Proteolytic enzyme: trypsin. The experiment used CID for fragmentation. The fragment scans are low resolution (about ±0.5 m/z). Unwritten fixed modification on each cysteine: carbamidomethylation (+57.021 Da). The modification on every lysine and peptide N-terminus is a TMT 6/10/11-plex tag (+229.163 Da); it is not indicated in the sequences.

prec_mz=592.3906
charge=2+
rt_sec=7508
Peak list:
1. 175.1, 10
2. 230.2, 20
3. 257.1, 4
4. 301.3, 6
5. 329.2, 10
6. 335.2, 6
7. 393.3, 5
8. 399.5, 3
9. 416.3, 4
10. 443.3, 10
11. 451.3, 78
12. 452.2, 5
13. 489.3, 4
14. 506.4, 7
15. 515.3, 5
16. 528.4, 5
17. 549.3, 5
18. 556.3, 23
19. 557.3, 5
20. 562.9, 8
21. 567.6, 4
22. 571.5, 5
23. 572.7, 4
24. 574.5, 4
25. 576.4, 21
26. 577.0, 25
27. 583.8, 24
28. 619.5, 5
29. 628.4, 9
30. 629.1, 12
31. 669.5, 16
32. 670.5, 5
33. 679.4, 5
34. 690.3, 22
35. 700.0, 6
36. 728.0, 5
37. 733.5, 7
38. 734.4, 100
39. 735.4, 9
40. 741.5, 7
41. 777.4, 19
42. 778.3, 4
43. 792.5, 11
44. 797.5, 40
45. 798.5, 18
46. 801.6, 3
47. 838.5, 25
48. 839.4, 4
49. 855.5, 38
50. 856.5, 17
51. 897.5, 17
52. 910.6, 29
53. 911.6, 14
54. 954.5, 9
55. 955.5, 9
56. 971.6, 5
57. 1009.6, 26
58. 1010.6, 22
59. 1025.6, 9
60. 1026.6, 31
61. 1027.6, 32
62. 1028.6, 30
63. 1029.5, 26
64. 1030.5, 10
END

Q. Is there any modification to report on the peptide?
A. No, there is none to report.

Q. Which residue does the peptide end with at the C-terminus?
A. The residue is arginine (R).

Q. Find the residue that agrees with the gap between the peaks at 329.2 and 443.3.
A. The residue mass of asparagine (N) is 114.0, which matches the gap of 114.1.

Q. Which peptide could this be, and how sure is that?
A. VNLLQIVR
ID confidence: secure, 99%

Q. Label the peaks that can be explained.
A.
175.1 → y(1)
257.1 → y(2)-NH3
301.3 → a(1)
329.2 → b(1)
443.3 → b(2)
515.3 → y(4)
528.4 → a(3)
556.3 → b(3)
557.3 → b(3) M+1
628.4 → y(5)
669.5 → b(4)
670.5 → b(4) M+1
741.5 → y(6)
797.5 → b(5)
798.5 → b(5) M+1
838.5 → y(7)-NH3
839.4 → y(7)-NH3 M+1
855.5 → y(7)
856.5 → y(7) M+1
910.6 → b(6)
911.6 → b(6) M+1
1009.6 → b(7)

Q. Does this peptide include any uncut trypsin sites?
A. No missed cleavages.

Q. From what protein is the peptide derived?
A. NADH dehydrogenase [ubiquinone] 1 beta subcomplex subunit 1 (NDUFB1, O75438), residues 2 to 9.

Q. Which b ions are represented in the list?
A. b1, b2, b3, b4, b5, b6 and b7.

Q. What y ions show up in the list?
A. y1, y4, y5, y6 and y7.